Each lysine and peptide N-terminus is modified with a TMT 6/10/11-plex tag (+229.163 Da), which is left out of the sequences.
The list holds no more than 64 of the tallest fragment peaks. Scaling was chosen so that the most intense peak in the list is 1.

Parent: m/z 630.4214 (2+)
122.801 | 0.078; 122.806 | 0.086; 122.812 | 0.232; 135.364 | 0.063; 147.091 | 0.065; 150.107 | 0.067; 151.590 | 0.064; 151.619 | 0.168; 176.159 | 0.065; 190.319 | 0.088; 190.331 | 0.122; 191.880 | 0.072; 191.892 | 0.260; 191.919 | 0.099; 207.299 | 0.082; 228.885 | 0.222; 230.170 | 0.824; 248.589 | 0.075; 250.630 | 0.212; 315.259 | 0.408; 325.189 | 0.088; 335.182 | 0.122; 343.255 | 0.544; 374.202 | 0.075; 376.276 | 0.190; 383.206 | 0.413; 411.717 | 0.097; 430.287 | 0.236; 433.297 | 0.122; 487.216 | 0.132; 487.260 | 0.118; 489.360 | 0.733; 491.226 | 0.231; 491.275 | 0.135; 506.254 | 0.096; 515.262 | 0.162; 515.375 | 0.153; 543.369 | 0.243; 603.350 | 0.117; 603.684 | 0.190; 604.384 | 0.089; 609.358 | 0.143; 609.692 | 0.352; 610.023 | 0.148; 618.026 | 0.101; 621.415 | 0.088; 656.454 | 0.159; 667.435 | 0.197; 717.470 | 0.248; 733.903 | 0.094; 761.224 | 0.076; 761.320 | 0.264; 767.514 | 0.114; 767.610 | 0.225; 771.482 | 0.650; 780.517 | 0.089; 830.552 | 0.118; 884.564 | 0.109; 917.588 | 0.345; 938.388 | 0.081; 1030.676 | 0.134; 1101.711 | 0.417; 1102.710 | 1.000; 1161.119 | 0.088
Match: LSIIDLK
Posterior probability: 0.99
Elemental formula: C53[13C]8H108N10[15N]2O15
Matched intensity: 40%
Protein's organism: Lacticaseibacillus rhamnosus
Measured neutral mass: 1258.828 Da
Order not shown by the fragments: none
Annotated peaks: 376.276 y1 | 489.360 y2 | 604.384 y3 | 717.470 y4 | 830.552 y5 | 917.588 y6 | 343.255 b1 | 430.287 b2 | 543.369 b3 | 656.454 b4 | 771.482 b5 | 884.564 b6 | 315.259 a1 | 515.375 a3 | 621.415 prec-H2O++ | 230.170 whole tag

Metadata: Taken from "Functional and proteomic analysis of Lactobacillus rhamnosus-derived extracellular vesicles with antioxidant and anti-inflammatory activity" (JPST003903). Taxonomy: Lacticaseibacillus rhamnosus. Conditions of this sample: strain: BS-Pro-8 (KCTC 15876BP); material: bacterial vesicles (extracellular vesicles and cell-derived vesicles, pooled); method: TMT 6-plex, nano-LC C18, Orbitrap Exploris 480; tmt channels: extracellular vesicles and cell-derived vesicles. The proteins underwent trypsin digestion. Spectra were acquired by HCD fragmentation.